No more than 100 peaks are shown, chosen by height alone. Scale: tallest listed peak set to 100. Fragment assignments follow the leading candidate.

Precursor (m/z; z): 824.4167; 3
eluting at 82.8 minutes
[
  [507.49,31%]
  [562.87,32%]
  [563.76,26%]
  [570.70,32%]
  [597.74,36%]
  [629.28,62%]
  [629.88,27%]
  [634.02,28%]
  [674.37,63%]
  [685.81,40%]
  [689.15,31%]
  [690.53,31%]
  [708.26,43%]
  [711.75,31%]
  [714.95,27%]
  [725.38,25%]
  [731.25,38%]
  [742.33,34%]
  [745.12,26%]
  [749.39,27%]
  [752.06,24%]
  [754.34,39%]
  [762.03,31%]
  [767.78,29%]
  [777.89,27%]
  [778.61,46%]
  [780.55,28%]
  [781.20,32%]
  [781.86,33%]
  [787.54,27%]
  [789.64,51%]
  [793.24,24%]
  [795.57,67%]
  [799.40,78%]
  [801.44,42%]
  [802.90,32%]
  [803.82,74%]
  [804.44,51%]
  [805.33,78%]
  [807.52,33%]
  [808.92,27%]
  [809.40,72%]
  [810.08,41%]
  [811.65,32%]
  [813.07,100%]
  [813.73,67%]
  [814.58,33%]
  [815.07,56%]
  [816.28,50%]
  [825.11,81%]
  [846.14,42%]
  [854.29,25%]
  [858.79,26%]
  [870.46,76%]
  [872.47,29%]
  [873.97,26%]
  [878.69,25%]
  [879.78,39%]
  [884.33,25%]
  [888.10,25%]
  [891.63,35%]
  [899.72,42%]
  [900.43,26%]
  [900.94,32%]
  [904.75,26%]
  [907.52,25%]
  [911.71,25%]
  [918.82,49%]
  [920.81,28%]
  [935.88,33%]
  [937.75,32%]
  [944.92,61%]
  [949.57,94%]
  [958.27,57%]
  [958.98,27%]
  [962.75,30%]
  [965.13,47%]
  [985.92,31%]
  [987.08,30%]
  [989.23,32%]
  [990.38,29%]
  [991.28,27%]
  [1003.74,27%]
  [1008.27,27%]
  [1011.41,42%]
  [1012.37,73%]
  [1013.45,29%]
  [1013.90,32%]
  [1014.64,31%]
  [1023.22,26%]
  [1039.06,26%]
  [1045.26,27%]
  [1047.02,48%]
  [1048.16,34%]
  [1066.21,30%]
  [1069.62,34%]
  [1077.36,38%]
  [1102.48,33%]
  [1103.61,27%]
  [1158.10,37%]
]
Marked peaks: 685.81 b_10++, 742.33 b_11++, 777.89 b_12++, 899.72 b_14++
Match: [+229.1629]-ALC[+57.0215]DEHGIMLIADEVQSGAGR (95%)
Elemental formula: C100[13C]4H172N29[15N]O35S2
Share of listed intensity explained: 4%
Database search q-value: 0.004
Protein match: 4-aminobutyrate aminotransferase GabT (gabT, P22256)
Protein's organism: Escherichia coli

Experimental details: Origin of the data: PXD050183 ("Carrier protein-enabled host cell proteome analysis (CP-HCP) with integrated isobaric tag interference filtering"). Sample origin: Escherichia coli. The study tests how a high-abundance recombinant protein (BSA) interferes with quantification of E. coli host cell proteins in TMT-multiplexed carrier-proteome experiments. It compares MS2 and MS3 (SPS with real-time search) acquisition methods and introduces an interference detection channel to flag co-isolation and co-fragmentation. The digest was prepared with trypsin. Acquisition: CID on Orbitrap Fusion. Fragment tolerance: 0.5 m/z.